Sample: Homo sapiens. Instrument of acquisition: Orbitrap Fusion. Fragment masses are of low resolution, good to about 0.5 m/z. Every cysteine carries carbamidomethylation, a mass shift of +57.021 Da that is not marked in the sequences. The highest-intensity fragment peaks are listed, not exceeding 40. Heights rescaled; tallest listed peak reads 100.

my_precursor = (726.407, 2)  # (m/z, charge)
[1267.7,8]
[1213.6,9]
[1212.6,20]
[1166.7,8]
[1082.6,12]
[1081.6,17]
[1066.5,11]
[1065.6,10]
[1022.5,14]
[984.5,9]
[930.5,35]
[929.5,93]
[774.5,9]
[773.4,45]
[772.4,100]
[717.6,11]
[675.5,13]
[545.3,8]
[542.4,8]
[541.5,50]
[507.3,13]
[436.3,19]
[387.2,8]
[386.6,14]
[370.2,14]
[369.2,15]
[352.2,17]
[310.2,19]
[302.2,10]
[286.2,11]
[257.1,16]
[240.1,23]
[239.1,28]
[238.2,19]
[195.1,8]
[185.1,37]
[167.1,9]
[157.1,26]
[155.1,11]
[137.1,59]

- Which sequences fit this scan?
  {"ALTTK(+8)PSSLDQFK(+8)": 0.99}

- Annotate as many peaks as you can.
  155.1 y1, 302.2 y2, 545.3 y4, 929.5 y8, 1065.6 y9, 1166.7 y10, 1267.7 y11, 185.1 b2, 286.2 b3, 387.2 b4, 1022.5 b10, 137.1 y1-H2O, 167.1 b2-H2O, 369.2 b4-H2O, 157.1 a2, 717.6 precursor-H2O++, 930.5 y8 M+1

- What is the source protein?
  Engulfment and cell motility protein 1 (ELMO1, Q92556), residues 491 to 503.

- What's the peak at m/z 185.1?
  The m/z 185.1 peak is b2, meaning the first 2 residues (AL), charge 1+.

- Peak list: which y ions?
  y1, y2, y4, y8, y9, y10 and y11.